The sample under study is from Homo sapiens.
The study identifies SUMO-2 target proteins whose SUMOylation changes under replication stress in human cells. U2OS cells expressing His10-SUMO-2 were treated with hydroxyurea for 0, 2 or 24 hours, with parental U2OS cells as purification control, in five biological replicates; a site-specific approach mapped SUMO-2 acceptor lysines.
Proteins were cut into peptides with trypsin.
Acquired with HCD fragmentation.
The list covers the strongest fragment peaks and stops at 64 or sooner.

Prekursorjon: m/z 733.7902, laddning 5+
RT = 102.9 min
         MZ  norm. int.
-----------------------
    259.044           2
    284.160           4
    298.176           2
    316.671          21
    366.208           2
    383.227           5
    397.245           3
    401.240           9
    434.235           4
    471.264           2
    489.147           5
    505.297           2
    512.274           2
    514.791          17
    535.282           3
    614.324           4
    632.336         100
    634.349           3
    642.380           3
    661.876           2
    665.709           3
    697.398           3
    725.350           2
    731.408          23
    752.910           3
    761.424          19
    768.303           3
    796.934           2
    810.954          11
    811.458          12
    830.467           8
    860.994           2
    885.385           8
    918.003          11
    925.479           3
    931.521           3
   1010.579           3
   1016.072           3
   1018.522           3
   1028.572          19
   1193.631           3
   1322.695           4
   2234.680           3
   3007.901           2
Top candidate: ISTVIQPLRQNAAEVVDLTVDEDEPTVVPTTSAR at M+1 - 90%
Source protein: E3 ubiquitin-protein ligase Arkadia (RNF111, Q6ZNA4)
Species: Homo sapiens
Fragment assignments:
434.235 → y4
535.282 → y5
632.336 → y6
316.671 → y6²⁺
731.408 → y7
366.208 → y7²⁺
830.467 → y8
931.521 → y9
1028.572 → y10
514.791 → y10²⁺
401.240 → b4
642.380 → b6
761.424 → b14²⁺
810.954 → b15²⁺
918.003 → b17²⁺
614.324 → y6-H2O
284.160 → b3-H2O
383.227 → b4-H2O
752.910 → b14-NH3²⁺
1016.072 → b19-H2O²⁺
298.176 → int PTV
397.245 → int PTVV
489.147 → int DEDE
811.458 → b15²⁺ isotope